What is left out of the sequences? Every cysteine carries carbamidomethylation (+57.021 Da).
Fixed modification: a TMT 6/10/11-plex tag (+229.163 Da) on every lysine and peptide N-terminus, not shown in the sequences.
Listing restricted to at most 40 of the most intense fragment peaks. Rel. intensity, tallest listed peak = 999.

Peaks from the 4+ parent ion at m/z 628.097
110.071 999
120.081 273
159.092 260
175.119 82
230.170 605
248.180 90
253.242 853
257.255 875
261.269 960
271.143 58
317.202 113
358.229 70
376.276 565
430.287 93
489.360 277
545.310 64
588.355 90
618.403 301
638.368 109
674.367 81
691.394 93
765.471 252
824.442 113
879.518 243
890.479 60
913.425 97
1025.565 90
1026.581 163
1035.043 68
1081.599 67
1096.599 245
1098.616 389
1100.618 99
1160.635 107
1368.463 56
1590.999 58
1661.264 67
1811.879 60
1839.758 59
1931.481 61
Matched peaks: 376.276 y1 | 489.360 y2 | 618.403 y3 | 765.471 y4 | 879.518 y5 | 1026.581 y6 | 674.367 y12^3 | 358.229 b1 | 545.310 b5^2 | 110.071 imm. H | 120.081 imm. F | 159.092 imm. W | 230.170 intact tag
Interpretation: QMKDQAWHFNFEIK, probability 99%
PTMs: only the fixed ones
Matched intensity: 45%
Backbone bonds with an ion: 9 of 13
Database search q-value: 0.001
Measured neutral mass: 2508.359 Da
Order not shown by the fragments: K3-Q5, A6-H8

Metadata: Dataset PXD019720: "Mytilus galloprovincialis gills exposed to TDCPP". The biological material was derived from Mytilus galloprovincialis. Sample details: run type: fraction series; material: gills; mixed conditions: control, solvent control (acetone) and TDCPP 10 µg/L at 7 and 28 days; extract: high pH reversed-phase peptide fraction; fraction: fraction 7. Proteolytic enzyme: trypsin. Note that the instrument was LTQ Orbitrap Elite.